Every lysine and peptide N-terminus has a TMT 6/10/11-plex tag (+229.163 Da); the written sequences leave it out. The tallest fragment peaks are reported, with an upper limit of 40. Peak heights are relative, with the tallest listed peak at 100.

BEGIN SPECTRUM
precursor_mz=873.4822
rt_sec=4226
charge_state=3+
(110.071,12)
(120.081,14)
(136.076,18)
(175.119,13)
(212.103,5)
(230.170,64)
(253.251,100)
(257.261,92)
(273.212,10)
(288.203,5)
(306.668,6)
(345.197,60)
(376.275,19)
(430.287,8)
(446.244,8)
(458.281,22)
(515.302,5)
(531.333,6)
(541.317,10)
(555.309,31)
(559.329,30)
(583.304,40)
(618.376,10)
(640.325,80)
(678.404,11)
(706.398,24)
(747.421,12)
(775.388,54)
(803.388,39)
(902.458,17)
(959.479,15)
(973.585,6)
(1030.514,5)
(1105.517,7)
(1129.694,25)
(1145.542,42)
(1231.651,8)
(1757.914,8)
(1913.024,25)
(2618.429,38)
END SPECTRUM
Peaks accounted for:
m/z 376.28: y1 +K
m/z 618.38: y3 +NQ
m/z 747.42: y4 +E
m/z 973.59: y6 +LL
m/z 1129.69: y7 +R
m/z 1913.02: y15
m/z 345.20: b1 +D
m/z 458.28: b2 +L
m/z 559.33: b3 +T
m/z 706.40: b4 +F
m/z 541.32: b3-H2O
m/z 430.29: a2
m/z 531.33: a3
m/z 678.40: a4
m/z 2618.43: precursor
m/z 120.08: imm F
m/z 230.17: intact tag
Suggested sequence: DLTFPGSAQEVDRLLENQK
Probability: 99%
Modifications: only the fixed ones | Elemental formula: C109[13C]8H190N28[15N]2O37 | Calculated monoisotopic mass: 2617.4117 Da | Bond coverage: 9 of 18 | Observed mass: 2617.425 Da | Residues the ladder does not order: P5-D12, N17-Q18

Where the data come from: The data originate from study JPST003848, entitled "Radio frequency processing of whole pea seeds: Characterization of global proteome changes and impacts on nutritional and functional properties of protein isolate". organism=Lathyrus oleraceus subsp. oleraceus. Digest: trypsin. The spectra were recorded on Q Exactive.